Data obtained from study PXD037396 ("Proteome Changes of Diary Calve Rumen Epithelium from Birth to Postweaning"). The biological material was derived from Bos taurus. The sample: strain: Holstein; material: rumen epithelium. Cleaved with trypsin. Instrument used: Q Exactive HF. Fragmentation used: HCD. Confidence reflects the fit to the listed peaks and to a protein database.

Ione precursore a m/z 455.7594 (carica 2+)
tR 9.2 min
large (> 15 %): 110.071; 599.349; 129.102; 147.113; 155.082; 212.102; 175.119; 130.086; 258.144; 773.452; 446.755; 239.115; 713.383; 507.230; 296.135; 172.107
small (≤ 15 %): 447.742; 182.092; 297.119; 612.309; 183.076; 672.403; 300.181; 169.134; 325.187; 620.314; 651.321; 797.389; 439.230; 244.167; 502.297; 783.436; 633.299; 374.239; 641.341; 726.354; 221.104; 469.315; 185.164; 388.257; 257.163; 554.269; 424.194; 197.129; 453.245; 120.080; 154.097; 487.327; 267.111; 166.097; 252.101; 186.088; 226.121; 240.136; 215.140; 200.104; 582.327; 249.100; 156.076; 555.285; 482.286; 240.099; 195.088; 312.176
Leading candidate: HTGQIGGLK
Reliability: 0.99
Theoretical neutral mass: 909.5032 Da
Precursor error: +1.1 ppm
Explained intensity: 38%
Backbone bonds with an ion: 7 of 8
Order not shown by the fragments: none
Marked peaks:
immonium H 110.071
y1-H2O 129.102
y1-NH3 130.086
y1 147.113
b2-H2O 221.104
b2 239.115
y5 2+ 244.167
b3 296.135
y4 374.239
b4 424.194
p-H2O 2+ 446.755
y5 487.327
b7 651.321
y7 672.403
y8 773.452